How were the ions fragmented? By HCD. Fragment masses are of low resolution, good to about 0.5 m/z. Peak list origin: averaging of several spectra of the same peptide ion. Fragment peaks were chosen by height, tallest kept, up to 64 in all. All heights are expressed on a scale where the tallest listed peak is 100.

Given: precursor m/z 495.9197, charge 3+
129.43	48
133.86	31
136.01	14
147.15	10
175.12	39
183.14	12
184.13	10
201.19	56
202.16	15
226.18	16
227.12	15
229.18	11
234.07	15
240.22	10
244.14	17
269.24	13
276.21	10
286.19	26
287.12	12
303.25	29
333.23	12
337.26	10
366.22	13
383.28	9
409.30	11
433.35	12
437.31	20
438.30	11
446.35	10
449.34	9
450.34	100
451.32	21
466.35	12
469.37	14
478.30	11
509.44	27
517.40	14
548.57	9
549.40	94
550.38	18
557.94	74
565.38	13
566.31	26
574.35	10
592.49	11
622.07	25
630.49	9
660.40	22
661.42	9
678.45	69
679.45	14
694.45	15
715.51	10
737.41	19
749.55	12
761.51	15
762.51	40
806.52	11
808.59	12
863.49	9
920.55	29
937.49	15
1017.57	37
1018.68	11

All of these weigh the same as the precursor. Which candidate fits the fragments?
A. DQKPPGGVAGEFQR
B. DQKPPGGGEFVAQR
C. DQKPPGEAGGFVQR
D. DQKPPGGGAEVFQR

Candidate D: DQKPPGGGAEVFQR.

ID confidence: firm, 99%
Marked peaks: 175.12 -> y1 +R | 303.25 -> y2 +Q | 450.34 -> y3 +F | 549.40 -> y4 +V | 678.45 -> y5 +E | 749.55 -> y6 +A | 806.52 -> y7 +G | 863.49 -> y8 +G | 920.55 -> y9 +G | 1017.57 -> y10 +P | 509.44 -> y10^2+ | 557.94 -> y11^2+ +P | 622.07 -> y12^2+ +K | 244.14 -> b2 +DQ | 566.31 -> b5 +KPP | 737.41 -> b8 +GGG | 808.59 -> b9 +A | 937.49 -> b10 +E | 592.49 -> b12^2+ +VF | 286.19 -> y2-NH3 | 660.40 -> y5-H2O | 469.37 -> b4 or b10^2+ | 550.38 -> y4 M+1 | 679.45 -> y5 M+1 | 1018.68 -> y10 M+1